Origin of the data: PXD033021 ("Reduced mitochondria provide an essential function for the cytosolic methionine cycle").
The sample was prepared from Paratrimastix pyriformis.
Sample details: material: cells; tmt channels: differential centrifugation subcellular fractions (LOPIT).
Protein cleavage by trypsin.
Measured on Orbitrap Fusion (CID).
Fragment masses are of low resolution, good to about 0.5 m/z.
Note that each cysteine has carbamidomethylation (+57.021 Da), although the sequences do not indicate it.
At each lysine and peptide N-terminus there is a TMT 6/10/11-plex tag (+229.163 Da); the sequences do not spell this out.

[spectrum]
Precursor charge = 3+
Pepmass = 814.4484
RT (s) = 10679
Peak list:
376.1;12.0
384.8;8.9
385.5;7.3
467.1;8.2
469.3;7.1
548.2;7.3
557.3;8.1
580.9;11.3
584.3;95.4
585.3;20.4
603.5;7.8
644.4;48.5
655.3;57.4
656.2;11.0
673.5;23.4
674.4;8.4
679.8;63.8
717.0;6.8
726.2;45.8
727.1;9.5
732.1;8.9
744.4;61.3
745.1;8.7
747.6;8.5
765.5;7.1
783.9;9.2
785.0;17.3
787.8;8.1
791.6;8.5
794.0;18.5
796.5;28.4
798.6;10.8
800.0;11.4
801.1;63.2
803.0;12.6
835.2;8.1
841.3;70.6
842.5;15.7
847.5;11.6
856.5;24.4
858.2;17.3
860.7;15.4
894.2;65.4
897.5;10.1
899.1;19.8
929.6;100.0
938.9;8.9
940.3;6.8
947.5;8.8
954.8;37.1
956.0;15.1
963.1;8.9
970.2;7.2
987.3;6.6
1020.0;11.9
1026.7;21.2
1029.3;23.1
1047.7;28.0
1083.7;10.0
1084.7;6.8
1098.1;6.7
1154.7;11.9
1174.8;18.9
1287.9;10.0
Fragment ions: {"y6+": 584.3, "y7+ +A": 655.3, "y8+ +A": 726.2, "y9+ +D": 841.3, "y10+ +I": 954.8, "y11+ +E": 1083.7, "y12+ +A": 1154.7, "y16++": 791.6, "b9++": 644.4, "b10++ +A": 679.8, "b11++ +E": 744.4, "b12++ +I": 801.1, "b14++ +DA": 894.2, "b15++ +A": 929.6, "y6+ 13C": 585.3, "y7+ 13C": 656.2, "y8+ 13C": 727.1, "y9+ 13C": 842.5, "y11+ 13C": 1084.7}
Match: LFQEIADQLAEIDAAPVAAAR (confidence 99%)
Cleavages seen: 8 of 20
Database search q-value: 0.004
Protein: ATP-dependent RNA helicase RhlE (PAPYR_6451, A0ABQ8UGM7)
Residues: 1574-1594
Organism: Paratrimastix pyriformis
Order taken from the database: L1-I5, A6-L9, P16-R21